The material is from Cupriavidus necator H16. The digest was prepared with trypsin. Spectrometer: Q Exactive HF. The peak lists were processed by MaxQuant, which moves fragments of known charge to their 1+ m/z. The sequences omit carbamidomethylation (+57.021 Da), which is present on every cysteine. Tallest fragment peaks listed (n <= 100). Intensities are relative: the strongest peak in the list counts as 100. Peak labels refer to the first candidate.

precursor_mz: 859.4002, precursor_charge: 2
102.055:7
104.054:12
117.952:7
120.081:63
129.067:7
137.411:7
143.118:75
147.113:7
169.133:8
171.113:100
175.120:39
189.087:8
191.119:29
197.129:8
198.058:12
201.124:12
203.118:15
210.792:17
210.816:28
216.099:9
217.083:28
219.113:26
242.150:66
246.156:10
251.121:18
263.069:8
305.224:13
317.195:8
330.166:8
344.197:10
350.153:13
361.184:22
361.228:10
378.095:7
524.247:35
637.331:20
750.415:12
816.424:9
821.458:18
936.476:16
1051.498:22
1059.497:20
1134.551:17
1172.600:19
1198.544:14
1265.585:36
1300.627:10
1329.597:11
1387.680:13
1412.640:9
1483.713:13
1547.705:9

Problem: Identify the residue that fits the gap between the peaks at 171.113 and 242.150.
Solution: Difference 71.037, in line with alanine (A) (residue mass 71.037).

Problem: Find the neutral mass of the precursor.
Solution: 1716.786 Da [(m/z − 1.00728) × 2].

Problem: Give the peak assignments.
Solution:
* 175.12 = y1 +R
* 361.18 = y3 +GE
* 524.25 = y4 +Y
* 637.33 = y5 +L
* 750.42 = y6 +L
* 821.46 = y7 +A
* 936.48 = y8 +D
* 1051.50 = y9 +D
* 1198.54 = y10 +M(ox)
* 1329.60 = y11 +M
* 1547.71 = y13 +AF
* 171.11 = b2 +AV
* 242.15 = b3 +A
* 1134.55 = y10-64
* 1265.59 = y11-64
* 143.12 = a2
* 191.12 = int AF-28
* 219.11 = int AF
* 263.07 = int M(ox)D
* 350.15 = int AFM
* 378.10 = int M(ox)DD
* 102.06 = imm. E
* 104.05 = imm. M
* 120.08 = imm. F

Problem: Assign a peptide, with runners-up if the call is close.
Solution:
- AVAFMM(ox)DDALLYGER, 0.98

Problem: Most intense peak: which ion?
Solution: The identity of the m/z 171.113 peak is b2: the first 2 residues (AV), charge 1+.

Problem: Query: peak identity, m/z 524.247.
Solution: Identity of m/z 524.247: y4 - the last 4 residues (YGER), charge 1+.